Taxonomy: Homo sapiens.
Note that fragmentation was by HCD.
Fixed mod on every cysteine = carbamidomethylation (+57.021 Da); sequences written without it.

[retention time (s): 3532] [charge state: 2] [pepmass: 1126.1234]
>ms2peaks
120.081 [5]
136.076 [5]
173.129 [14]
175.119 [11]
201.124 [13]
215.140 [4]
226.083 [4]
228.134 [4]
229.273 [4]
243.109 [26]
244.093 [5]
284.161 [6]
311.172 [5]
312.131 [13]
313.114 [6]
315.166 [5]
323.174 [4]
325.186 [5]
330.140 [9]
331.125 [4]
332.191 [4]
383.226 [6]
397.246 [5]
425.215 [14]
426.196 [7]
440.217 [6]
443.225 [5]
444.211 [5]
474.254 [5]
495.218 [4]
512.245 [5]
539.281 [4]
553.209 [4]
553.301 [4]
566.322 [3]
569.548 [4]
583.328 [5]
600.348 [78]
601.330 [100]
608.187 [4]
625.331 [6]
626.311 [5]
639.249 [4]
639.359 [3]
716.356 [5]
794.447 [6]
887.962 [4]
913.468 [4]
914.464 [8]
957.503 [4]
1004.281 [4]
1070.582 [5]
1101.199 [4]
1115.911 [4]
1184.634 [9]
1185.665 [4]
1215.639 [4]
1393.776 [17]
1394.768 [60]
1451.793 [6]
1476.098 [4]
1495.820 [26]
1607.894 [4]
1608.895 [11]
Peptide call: TVNQSLLTPLNLQIDPSIQ[Deamidated]R
Est. probability: 0.95
Competing matches: none
Elemental formula: C98H167N27O33 | Error: +4.6 ppm | Matched intensity: 58% | Bonds covered: 12 of 19 | Protein's organism: Homo sapiens | Measured neutral mass: 2250.232 Da | Residues whose order the peaks leave open: T1-V2, S5-L6, P9-L10, Q13-I14, P16-Q19
Labelled peaks:
| m/z | ion |
|---|---|
| 601.330 | y5 |
| 1394.768 | y12 |
| 1495.820 | y13 |
| 243.109 | int NQ |
| 425.215 | b4-18 |
| 173.129 | a2 |
| 201.124 | b2 |
| 312.131 | int NQS-18 |
| 1608.895 | y14 |
| 175.119 | y1 |
| 1184.634 | y10 |
| 330.140 | int NQS |
| 426.196 | b4-17 |
| 625.331 | b6-18 |
| 443.225 | b4 |
| 512.245 | b5-18 |
| 626.311 | b6-17 |
| 315.166 | b3 |
| 1070.582 | y9 |
| 325.186 | int PLN |
| 716.356 | y6 |
| 957.503 | y8 |
| 215.140 | int LT |
| 228.134 | int LN |